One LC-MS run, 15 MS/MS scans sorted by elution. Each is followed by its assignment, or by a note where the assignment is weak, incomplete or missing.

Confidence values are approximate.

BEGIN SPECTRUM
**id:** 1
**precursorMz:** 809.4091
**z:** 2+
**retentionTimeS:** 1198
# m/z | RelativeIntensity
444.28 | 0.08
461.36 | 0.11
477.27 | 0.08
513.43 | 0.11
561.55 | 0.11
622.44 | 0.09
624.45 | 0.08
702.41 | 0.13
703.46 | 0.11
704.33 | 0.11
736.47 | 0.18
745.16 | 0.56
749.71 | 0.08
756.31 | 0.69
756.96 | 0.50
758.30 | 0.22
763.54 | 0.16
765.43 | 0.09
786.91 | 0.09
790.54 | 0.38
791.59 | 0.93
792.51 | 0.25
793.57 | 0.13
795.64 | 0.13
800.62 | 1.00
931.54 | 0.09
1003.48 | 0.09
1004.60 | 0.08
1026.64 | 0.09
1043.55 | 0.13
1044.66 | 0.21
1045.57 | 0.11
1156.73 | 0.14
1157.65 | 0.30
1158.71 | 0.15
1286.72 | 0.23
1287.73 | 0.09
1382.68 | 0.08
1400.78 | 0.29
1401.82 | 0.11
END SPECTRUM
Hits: {"EARQ[+0.9840]ESQTLIENAK": "65%", "EARQESQ[+0.9840]TLIENAK": "5%"}
Fragment matches (top candidate):
y_4-NH3: 444.28
y_4: 461.36
y_11-H2O(2+): 622.44
b_6: 702.41
y_13(2+): 745.16
prec-H2O(2+): 800.62
b_8: 931.54
b_9-H2O: 1026.64
b_9: 1044.66
b_9 13C: 1045.57
b_10: 1157.65
b_10 13C: 1158.71
b_11: 1286.72
b_11 13C: 1287.73
b_12-H2O: 1382.68
b_12: 1400.78
b_12 13C: 1401.82

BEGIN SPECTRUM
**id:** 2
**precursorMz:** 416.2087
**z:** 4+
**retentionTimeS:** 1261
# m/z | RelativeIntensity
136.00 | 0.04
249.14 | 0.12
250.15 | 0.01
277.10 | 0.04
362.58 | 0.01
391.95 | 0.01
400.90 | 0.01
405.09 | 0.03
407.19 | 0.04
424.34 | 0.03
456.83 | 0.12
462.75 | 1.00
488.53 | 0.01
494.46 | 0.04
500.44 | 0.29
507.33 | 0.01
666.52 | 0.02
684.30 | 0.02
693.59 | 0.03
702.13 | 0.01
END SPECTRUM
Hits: {"YLN[+0.9840]GERVDHDTTIK": "85%"}
Fragment matches:
a_2: 249.14
b_2: 277.10
y_11(3+): 424.34
y_12(3+): 462.75
y_13(3+): 500.44
y_12(2+): 693.59

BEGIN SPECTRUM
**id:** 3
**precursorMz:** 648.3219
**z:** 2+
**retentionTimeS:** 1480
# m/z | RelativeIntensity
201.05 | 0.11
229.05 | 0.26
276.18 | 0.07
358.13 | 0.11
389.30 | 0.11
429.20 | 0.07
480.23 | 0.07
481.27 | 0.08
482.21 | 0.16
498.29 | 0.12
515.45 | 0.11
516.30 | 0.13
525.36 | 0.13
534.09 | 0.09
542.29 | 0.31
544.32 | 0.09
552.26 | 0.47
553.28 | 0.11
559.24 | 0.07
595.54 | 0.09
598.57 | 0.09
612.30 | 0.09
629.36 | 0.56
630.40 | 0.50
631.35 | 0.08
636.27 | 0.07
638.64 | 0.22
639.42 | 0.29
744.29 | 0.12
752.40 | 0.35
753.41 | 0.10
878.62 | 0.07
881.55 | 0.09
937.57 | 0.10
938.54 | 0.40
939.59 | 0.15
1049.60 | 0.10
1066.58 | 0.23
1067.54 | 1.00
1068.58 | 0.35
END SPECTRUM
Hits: {"VEEGQ[+0.9840]TVYIEK": "98%"}
Fragment matches:
a_2: 201.05
b_2: 229.05
y_2: 276.18
b_3: 358.13
y_3: 389.30
y_9-H2O(2+): 525.36
b_5: 544.32
y_4: 552.26
y_4 13C: 553.28
prec-H2O(2+): 639.42
b_7: 744.29
y_6: 752.40
y_6 13C: 753.41
y_7: 881.55
y_8: 938.54
y_8 13C: 939.59
y_9: 1067.54
y_9 13C: 1068.58

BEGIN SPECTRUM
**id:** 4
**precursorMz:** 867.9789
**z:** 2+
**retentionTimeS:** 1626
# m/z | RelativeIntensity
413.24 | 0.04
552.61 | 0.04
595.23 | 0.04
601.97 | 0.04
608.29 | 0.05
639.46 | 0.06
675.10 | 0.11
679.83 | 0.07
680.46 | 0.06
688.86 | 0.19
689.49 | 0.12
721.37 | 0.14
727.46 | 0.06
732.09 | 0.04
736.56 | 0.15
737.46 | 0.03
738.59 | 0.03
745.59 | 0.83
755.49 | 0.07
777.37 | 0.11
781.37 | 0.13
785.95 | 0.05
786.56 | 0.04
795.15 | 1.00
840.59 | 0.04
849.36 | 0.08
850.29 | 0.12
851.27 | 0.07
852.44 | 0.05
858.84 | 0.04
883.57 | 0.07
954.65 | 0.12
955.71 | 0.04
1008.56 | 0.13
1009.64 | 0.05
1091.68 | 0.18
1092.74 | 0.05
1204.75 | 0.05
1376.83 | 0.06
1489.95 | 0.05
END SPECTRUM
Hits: {"VTADSGIHARPATVLVQ": "99%"}
Fragment matches:
b_13(2+): 639.46
y_13(2+): 675.10
b_14(2+): 688.86
y_7: 727.46
b_15-H2O(2+): 736.56
b_15(2+): 745.59
b_8: 781.37
b_16(2+): 795.15
b_9: 852.44
y_8: 883.57
y_9: 954.65
y_9 13C: 955.71
b_10: 1008.56
b_10 13C: 1009.64
y_10: 1091.68
y_10 13C: 1092.74
y_11: 1204.75
b_14: 1376.83
b_15: 1489.95

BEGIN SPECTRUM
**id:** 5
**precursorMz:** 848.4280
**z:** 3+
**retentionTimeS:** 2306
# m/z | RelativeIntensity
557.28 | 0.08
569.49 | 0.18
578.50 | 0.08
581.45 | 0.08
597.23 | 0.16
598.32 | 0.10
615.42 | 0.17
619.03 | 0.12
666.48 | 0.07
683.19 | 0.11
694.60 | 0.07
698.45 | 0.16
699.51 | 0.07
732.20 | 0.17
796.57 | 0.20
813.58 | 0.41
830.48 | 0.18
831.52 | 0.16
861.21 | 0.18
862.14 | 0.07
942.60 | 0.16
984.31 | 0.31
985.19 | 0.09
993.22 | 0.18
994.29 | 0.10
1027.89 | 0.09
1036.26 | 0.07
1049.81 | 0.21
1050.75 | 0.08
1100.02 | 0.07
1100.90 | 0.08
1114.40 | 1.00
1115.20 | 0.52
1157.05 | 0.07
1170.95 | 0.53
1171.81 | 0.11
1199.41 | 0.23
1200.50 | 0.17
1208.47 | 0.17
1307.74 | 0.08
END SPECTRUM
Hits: no peptide assigned

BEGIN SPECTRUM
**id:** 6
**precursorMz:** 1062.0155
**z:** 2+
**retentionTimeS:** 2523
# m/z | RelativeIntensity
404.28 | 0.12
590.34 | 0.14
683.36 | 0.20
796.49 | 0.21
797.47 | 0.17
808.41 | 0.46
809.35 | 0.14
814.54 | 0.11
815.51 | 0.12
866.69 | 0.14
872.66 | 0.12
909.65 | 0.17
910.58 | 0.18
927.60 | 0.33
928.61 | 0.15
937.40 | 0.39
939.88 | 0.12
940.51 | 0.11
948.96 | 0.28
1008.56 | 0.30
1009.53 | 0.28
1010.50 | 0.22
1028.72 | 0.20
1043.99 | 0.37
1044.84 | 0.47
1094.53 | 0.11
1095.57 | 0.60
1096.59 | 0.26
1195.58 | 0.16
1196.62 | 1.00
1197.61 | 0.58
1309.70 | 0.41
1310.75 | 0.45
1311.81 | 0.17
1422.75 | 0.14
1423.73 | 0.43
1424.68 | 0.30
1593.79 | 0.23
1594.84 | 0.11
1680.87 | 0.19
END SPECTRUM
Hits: {"ILSESGLNITSAESMADGAQ[+0.9840]K": "95%"}
Fragment matches:
y_4: 404.28
y_6: 590.34
b_8-H2O: 796.49
y_8: 808.41
y_8 13C: 809.35
b_8: 814.54
b_9-H2O: 909.65
b_9-NH3: 910.58
b_9: 927.60
b_9 13C: 928.61
y_9: 937.40
y_19(2+): 948.96
y_10: 1008.56
b_10: 1028.72
y_11: 1095.57
y_11 13C: 1096.59
y_12: 1196.62
y_12 13C: 1197.61
y_13: 1309.70
y_14: 1423.73
y_14 13C: 1424.68
y_16: 1593.79
y_16 13C: 1594.84
y_17: 1680.87

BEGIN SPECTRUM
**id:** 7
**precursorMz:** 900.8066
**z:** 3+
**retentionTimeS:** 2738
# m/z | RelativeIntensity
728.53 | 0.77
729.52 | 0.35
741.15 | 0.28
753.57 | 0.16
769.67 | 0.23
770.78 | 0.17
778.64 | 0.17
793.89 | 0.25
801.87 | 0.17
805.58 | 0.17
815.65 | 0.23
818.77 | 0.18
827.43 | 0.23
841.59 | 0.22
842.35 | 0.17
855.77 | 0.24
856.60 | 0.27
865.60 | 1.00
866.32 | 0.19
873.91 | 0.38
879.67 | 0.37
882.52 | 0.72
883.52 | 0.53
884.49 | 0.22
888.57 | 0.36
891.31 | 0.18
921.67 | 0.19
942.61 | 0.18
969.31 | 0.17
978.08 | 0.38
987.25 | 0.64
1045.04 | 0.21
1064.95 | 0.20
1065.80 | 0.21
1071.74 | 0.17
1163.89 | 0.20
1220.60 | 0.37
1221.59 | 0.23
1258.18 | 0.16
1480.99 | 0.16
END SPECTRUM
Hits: {"AINRMGFEEATPIQAQ[+0.9840]TIPLGLSNK": "60%", "AINRMGFEEATPIQ[+0.9840]AQTIPLGLSNK": "15%"}
Fragment matches (top candidate):
y_7: 728.53
y_7 13C: 729.52
y_14(2+): 741.15
y_22(3+): 801.87
b_15(2+): 815.65
y_16(2+): 827.43
y_8: 841.59
b_17-H2O(2+): 921.67
y_9: 942.61
b_18-H2O(2+): 978.08
b_18(2+): 987.25
y_10: 1071.74
b_11 or b_23(2+): 1220.60
y_14: 1480.99

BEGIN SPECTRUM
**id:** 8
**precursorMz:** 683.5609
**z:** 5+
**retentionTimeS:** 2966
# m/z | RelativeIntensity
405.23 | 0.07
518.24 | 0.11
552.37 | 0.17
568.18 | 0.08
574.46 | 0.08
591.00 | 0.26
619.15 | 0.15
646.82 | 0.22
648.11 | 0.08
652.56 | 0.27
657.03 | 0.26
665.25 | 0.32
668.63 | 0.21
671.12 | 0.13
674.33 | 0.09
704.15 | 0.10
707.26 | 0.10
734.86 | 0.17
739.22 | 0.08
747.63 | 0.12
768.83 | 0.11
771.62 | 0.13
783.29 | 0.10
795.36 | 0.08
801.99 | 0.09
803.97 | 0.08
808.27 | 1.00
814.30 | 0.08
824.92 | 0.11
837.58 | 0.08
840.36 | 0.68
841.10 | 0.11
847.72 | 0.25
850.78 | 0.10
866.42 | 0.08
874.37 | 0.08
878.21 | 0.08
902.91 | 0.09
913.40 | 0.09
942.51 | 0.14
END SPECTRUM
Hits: {"ALFEQPTVRQLAAYMEASAVSGGHQVLKPADK isolated at M+1": "85%"}
Fragment matches:
y_15(2+): 747.63
y_16(2+): 783.29
b_14(2+): 795.36
y_17(2+): 847.72
y_18(2+): 913.40
y_27(3+): 942.51

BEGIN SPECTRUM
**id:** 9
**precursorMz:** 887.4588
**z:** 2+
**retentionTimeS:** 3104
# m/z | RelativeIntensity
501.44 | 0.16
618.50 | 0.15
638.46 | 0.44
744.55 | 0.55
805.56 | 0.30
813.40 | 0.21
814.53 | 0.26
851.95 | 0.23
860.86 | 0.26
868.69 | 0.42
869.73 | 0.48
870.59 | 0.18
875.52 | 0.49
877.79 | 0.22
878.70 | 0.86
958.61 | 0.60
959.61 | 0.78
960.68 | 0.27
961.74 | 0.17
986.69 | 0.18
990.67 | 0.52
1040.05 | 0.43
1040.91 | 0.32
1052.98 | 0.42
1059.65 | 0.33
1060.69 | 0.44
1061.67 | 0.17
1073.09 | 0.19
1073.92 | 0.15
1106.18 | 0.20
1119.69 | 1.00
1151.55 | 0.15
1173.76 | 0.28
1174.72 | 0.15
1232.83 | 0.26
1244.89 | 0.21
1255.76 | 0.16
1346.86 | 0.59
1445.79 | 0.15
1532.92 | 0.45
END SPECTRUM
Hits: {"QISVNIEDMGADALGIK": "99%"}
Fragment matches:
y_5: 501.44
b_6-NH3: 638.46
y_8: 744.55
y_16-H2O(2+): 814.53
y_9: 875.52
prec-H2O(2+): 878.70
y_10: 990.67
y_11: 1119.69
y_12: 1232.83
b_12-H2O: 1255.76
y_13: 1346.86
y_14: 1445.79
y_15: 1532.92

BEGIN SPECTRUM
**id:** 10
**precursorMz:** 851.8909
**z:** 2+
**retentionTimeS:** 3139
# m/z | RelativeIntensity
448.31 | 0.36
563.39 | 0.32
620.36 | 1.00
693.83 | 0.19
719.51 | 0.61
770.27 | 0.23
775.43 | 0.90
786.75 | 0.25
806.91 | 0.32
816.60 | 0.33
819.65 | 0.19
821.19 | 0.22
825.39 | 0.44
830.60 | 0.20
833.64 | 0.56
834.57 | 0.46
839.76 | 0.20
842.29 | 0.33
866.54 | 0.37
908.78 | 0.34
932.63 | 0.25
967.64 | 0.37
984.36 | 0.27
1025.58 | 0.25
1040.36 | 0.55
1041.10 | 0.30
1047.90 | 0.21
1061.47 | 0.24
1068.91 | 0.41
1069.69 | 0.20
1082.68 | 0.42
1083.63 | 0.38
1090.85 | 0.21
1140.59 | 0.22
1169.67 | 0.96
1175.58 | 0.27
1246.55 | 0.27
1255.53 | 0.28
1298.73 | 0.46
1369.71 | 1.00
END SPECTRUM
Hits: {"WFAESDTFVGN[+0.9840]GPFK": "99%"}
Fragment matches:
y_4: 448.31
y_5: 563.39
y_6: 620.36
y_7: 719.51
y_8: 866.54
y_9: 967.64
y_10: 1082.68
b_10: 1140.59
y_11: 1169.67
b_11: 1255.53
y_12: 1298.73
y_13: 1369.71

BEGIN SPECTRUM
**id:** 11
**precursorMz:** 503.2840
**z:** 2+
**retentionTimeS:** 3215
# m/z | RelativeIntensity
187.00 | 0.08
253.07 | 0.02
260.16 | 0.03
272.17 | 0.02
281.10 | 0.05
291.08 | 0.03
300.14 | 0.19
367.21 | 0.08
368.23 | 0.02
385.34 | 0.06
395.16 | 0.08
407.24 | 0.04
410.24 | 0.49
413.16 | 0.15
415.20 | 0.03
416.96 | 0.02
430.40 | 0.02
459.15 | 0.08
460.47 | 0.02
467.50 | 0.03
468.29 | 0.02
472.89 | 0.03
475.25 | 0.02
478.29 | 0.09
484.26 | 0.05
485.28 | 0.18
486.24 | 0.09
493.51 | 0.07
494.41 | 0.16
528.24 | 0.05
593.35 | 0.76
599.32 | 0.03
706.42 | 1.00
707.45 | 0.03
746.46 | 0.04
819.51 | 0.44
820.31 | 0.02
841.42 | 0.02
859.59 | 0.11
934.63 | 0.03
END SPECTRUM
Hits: {"ADILDAFIK": "99%"}
Fragment matches:
b_2: 187.00
y_2: 260.16
a_3: 272.17
b_3: 300.14
b_4-H2O: 395.16
y_3: 407.24
y_7(2+): 410.24
b_4: 413.16
y_4: 478.29
prec-H2O(2+): 494.41
b_5: 528.24
y_5: 593.35
b_6: 599.32
y_6: 706.42
y_6 13C: 707.45
b_7: 746.46
y_7: 819.51
b_8-H2O: 841.42
b_8: 859.59
y_8: 934.63

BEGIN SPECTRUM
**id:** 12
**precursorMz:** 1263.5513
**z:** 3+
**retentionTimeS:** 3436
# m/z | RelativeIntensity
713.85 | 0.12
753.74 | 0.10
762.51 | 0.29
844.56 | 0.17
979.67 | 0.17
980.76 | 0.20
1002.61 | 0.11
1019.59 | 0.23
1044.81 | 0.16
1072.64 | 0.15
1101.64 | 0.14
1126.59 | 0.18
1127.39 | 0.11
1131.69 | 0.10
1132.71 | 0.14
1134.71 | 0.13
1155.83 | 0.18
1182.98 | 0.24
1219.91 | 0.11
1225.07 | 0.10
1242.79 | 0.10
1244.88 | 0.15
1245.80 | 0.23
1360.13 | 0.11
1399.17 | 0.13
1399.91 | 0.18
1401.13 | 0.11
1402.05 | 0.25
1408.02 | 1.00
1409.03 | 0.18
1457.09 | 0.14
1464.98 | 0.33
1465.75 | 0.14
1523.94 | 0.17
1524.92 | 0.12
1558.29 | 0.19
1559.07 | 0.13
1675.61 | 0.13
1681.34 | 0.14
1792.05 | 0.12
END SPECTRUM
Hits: {"EIWEDGEQWIGDQLETTAYPN[+0.9840]GKPDLSEGEQHD isolated at M+1": "45%", "EIWEDGEQ[+0.9840]WIGDQLETTAYPN[+0.9840]GKPDLSEGEQHD": "10%", "EIWEDGEQWIGDQLETTAYPNGKPDLSEGEQ[+0.9840]HD isolated at M+1": "5%", "EIWEDGEQWIGDQ[+0.9840]LETTAYPN[+0.9840]GKPDLSEGEQHD": "5%"}
Fragment matches (top candidate):
y_13(2+): 713.85
y_14(2+): 762.51
y_18(2+): 980.76
y_19(2+): 1044.81
y_20(2+): 1101.64
y_10: 1126.59
y_23-H2O(2+): 1242.79
y_26(2+): 1464.98
y_28(2+): 1558.29

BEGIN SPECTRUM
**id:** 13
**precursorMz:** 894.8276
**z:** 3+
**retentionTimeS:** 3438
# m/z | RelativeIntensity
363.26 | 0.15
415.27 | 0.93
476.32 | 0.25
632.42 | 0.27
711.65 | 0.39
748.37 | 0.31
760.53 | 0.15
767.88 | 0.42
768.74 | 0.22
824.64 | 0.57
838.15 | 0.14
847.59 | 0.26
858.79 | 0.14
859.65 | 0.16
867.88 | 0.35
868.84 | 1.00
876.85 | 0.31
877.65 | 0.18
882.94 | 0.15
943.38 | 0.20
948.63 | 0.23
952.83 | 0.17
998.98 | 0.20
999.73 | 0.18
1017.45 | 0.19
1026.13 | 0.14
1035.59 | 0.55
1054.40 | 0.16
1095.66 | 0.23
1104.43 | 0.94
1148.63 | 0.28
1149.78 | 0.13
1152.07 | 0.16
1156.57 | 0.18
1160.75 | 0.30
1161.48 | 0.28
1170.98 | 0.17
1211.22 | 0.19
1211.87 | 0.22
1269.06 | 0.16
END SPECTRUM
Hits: {"SNEVPRVLN[+0.9840]GLGIAIISTSQGVLTDK": "65%", "SN[+0.9840]EVPRVLNGLGIAIISTSQGVLTDK": "15%"}
Fragment matches (top candidate):
y_3: 363.26
y_4: 476.32
y_6: 632.42
b_14(2+): 711.65
y_7: 760.53
b_15(2+): 767.88
b_16(2+): 824.64
y_8: 847.59
b_17(2+): 867.88
y_9: 948.63
b_20(2+): 1026.13
y_10: 1035.59
b_22(2+): 1104.43
y_11: 1148.63
y_11 13C: 1149.78
b_23(2+): 1160.75
b_24(2+): 1211.22
b_25(2+): 1269.06

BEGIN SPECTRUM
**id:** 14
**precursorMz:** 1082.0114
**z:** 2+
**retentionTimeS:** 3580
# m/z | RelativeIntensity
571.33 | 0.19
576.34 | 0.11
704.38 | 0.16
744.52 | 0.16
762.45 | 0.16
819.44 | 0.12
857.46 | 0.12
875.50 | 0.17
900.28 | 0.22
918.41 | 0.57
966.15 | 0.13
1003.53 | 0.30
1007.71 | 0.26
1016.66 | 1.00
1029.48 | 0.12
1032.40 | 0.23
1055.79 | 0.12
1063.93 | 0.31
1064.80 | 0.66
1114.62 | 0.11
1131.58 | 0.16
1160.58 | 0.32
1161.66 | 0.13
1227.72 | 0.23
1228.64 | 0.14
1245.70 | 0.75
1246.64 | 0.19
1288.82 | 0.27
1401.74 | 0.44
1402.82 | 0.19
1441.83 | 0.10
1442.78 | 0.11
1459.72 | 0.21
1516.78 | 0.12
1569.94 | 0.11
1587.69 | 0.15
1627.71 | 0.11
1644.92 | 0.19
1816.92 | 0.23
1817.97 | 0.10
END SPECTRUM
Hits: {"M[+15.9949]SDLLQDVNQQLDQTANTL": "99%"}
Fragment matches:
b_5: 576.34
b_6: 704.38
y_7: 762.45
b_7: 819.44
y_8-H2O: 857.46
y_8: 875.50
b_8: 918.41
y_9: 1003.53
b_9: 1032.40
y_10-NH3: 1114.62
y_10: 1131.58
b_10: 1160.58
b_10 13C: 1161.66
y_11-H2O: 1227.72
y_11: 1245.70
y_11 13C: 1246.64
b_12: 1401.74
b_12 13C: 1402.82
y_13-H2O: 1441.83
y_13-NH3: 1442.78
y_13: 1459.72
b_13: 1516.78
y_14: 1587.69
b_14-NH3: 1627.71
b_14: 1644.92
b_16: 1816.92
b_16 13C: 1817.97

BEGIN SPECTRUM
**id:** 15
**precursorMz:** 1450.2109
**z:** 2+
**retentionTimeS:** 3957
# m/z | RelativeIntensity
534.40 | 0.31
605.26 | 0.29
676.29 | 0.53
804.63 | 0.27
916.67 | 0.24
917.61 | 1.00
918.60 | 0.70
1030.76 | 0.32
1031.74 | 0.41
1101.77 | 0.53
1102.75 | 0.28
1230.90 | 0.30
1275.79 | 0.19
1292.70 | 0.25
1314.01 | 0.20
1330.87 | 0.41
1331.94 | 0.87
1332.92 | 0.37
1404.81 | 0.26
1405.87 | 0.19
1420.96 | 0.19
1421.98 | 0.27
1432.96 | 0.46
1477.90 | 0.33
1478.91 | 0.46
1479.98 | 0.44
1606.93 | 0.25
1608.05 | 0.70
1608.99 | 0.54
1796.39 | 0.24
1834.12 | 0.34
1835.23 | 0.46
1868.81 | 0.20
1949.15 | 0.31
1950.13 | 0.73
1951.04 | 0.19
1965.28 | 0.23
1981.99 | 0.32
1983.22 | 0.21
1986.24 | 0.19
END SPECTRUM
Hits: {"GYAVGQFNLN[+0.9840]NLEFTQAILQAAEEEK isolated at M+1": "75%"}
Fragment matches:
y_4: 534.40
y_5: 605.26
y_6: 676.29
y_7: 804.63
y_8: 917.61
y_8 13C: 918.60
y_9: 1030.76
y_18(2+): 1031.74
y_10: 1101.77
y_10 13C: 1102.75
b_12-NH3: 1275.79
b_12: 1292.70
y_12: 1330.87
b_13-NH3: 1404.81
b_13-NH3 13C: 1405.87
y_13: 1477.90
y_14: 1606.93
y_16: 1834.12
y_16 13C: 1835.23
y_17: 1949.15
b_18: 1981.99

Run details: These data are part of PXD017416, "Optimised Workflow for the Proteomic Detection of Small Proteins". Source species: Bacillus subtilis subsp. subtilis str. 168. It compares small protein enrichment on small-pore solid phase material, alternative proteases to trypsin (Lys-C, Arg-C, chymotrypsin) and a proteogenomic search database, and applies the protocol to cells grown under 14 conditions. Sample conditions: strain: 168 trp+; material: cells (intracellular proteins); extract: Lys-C digest; method: LTQ Orbitrap Elite, CID. The protein sample was treated with trypsin for digestion. Fragmentation by CID. Fragment m/z values are accurate only to about 0.5.